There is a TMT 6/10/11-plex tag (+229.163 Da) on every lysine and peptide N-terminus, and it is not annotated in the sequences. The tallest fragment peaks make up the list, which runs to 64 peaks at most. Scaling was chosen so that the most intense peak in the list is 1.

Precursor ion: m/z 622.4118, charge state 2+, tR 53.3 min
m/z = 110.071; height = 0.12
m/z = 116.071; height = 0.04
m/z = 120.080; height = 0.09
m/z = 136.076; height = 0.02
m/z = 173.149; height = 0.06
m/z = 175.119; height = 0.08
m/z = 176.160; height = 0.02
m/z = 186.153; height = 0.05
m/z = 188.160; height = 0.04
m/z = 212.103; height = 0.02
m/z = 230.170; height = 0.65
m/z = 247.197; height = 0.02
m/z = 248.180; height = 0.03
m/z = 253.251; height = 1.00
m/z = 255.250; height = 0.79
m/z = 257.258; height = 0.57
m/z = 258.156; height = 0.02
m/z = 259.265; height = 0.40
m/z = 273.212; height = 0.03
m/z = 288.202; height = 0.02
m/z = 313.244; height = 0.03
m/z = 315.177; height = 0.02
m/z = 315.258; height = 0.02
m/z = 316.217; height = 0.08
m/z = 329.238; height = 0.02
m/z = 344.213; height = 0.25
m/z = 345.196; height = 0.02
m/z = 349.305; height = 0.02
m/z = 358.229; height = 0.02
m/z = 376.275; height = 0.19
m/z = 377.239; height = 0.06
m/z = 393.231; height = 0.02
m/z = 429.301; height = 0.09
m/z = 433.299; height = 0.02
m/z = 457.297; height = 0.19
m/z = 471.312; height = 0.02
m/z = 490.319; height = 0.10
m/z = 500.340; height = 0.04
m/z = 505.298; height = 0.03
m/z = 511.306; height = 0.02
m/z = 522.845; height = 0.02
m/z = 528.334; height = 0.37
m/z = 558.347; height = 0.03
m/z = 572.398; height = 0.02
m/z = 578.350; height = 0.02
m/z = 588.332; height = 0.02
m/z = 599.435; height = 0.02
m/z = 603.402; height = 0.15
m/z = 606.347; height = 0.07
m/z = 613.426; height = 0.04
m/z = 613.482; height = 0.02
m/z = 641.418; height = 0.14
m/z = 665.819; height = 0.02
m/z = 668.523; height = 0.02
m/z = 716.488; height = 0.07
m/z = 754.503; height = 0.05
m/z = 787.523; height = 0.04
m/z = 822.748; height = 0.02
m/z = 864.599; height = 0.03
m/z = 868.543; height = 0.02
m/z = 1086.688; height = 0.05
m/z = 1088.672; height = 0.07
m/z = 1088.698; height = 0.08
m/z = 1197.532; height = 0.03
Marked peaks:
- 376.275: y1 +K
- 490.319: y2 +N
- 603.402: y3 +L
- 716.488: y4 +I
- 787.523: y5 +A
- 344.213: b1 +N
- 457.297: b2 +L
- 528.334: b3 +A
- 641.418: b4 +I
- 754.503: b5 +L
- 868.543: b6 +N
- 511.306: b3-NH3
- 316.217: a1
- 429.301: a2
- 500.340: a3
- 613.426: a4
- 230.170: whole tag
Candidate peptides:
1. NLAILNK 99%
Modified residues: only the fixed ones; Chemical formula: C51[13C]8H104N12[15N]2O14; Theoretical neutral mass: 1242.8066 Da; Error: +2.0 ppm; Matched intensity: 37%; Bond coverage: 6 of 6; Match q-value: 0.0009; Source protein: Syntaxin-52 (KIW84_054867, A0A9D4WWJ5); Residues: 191-197; Precursor neutral mass: 1242.809 Da

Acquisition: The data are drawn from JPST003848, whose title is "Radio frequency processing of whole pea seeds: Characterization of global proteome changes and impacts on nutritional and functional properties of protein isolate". Taxon: Lathyrus oleraceus subsp. oleraceus. Experimental condition: material: seed protein isolate. Enzyme: trypsin. Mass spectrometer used: Q Exactive.